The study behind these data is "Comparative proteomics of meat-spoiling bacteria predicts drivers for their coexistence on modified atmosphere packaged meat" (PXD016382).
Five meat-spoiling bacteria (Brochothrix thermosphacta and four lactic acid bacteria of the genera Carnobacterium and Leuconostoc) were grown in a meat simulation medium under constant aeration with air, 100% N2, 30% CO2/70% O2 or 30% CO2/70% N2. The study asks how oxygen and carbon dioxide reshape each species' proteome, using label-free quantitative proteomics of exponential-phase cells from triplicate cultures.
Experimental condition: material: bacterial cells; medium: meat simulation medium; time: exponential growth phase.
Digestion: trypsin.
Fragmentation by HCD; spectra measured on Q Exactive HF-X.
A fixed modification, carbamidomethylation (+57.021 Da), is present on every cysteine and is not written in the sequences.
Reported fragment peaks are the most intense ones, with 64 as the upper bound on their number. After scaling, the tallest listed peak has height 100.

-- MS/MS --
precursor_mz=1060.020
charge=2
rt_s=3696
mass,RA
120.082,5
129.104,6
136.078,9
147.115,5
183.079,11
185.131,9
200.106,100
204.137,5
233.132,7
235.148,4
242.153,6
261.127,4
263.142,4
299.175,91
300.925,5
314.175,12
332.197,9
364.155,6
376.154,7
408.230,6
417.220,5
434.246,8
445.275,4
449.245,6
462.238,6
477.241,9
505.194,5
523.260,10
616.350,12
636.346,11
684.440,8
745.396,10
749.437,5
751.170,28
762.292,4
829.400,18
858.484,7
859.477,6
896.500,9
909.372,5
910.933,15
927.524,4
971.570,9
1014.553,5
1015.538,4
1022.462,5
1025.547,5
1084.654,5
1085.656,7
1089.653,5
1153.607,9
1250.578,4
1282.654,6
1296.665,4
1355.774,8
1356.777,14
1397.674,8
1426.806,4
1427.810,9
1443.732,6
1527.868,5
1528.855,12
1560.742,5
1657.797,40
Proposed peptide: AQVYPYDEGAEFIIDNFK
Probability: 99%
Mods: none | Formula: C99H139N21O31 | Bond coverage: 14 of 17 | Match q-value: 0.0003 | Protein match: M3 family oligoendopeptidase (RAK27_06750, A0AAW9JS55) | Organism: Carnobacterium maltaromaticum | Order taken from the database: A1-Q2, G9-A10, N16-F17
Peak assignments:
b2	200.106
b3	299.175
y14	1657.797
y14(2+)	829.400
y15(2+)	910.933
b2-NH3	183.079
y5	636.346
y4	523.260
imm. Y	136.078
y10	1153.607
y7	896.500
y12	1397.674
a4	434.246
internal-PYD	376.154
internal-YP-CO	233.132
y1-H2O	129.104
b4	462.238
y11	1282.654
y3	408.230
y1	147.115
imm. F	120.082
y6	749.437
y8	1025.547
y13	1560.742
internal-YP	261.127
internal-VY	263.142
internal-VY-CO	235.148